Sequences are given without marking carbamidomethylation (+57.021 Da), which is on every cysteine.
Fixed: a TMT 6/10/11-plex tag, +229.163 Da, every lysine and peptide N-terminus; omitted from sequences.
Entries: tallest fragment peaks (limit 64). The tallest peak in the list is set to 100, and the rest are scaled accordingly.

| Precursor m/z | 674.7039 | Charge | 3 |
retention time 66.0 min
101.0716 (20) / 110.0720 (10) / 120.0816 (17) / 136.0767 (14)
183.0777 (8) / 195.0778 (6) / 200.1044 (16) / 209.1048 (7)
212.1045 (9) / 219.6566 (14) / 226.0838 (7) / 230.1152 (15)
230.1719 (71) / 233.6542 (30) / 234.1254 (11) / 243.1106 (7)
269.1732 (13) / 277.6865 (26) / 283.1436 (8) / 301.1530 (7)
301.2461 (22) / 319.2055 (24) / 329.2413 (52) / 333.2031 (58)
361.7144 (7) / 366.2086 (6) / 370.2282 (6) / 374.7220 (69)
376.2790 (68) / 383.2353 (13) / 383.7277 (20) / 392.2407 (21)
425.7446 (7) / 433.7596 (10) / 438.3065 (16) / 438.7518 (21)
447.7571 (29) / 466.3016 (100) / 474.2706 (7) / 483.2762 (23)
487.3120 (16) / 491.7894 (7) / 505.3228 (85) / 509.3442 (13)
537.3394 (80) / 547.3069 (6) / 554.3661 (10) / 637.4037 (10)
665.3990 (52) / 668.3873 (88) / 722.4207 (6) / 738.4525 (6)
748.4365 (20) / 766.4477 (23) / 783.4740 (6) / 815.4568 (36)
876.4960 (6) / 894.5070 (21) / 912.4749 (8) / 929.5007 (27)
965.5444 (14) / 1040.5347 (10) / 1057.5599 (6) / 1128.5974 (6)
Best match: VHAQTQAQNFYEK [confident]
Elemental formula: C85[13C]8H142N22[15N]2O26
Monoisotopic mass: 2021.0736 Da
Precursor error: +8.0 ppm
Intensity explained: 87%
Backbone bonds with an ion: 12 of 12
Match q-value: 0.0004
From protein: GCN5-related N-acetyltransferase (Dhaf_3245, B8G1L1)
Residues: 106-118
Order not fixed by the main ion series: none
Peak labels:
  376.2790 y1
  505.3228 y2
  668.3873 y3
  815.4568 y4
  929.5007 y5
  1057.5599 y6
  1128.5974 y7
  329.2413 b1
  466.3016 b2
  233.6542 b2 2+
  537.3394 b3
  269.1732 b3 2+
  665.3990 b4
  333.2031 b4 2+
  766.4477 b5
  383.7277 b5 2+
  894.5070 b6
  447.7571 b6 2+
  965.5444 b7
  483.2762 b7 2+
  547.3069 b8 2+
  487.3120 y2-H2O
  912.4749 y5-NH3
  1040.5347 y6-NH3
  748.4365 b5-H2O
  374.7220 b5-H2O 2+
  876.4960 b6-H2O
  438.7518 b6-H2O 2+
  474.2706 b7-H2O 2+
  301.2461 a1
  438.3065 a2
  509.3442 a3
  637.4037 a4
  738.4525 a5
  200.1044 internal-AQ
  209.1048 internal-HA
  212.1045 internal-QT-H2O
  230.1152 internal-QT
  243.1106 internal-QN
  283.1436 internal-AQT-H2O
  301.1530 internal-AQT
  101.0716 Imm-Q
  110.0720 Imm-H
  120.0816 Imm-F
  136.0767 Imm-Y
  230.1719 tag ion

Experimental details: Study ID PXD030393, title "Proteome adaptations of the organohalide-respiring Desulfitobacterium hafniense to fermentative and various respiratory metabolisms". Sample: Desulfitobacterium hafniense DCB-2. Conditions of this sample: strain: DCB-2; material: cells; extract: OFF-Gel peptide fraction; fraction: 09. Protease used: trypsin. Precursors were fragmented using HCD; instrument: Orbitrap Fusion Lumos.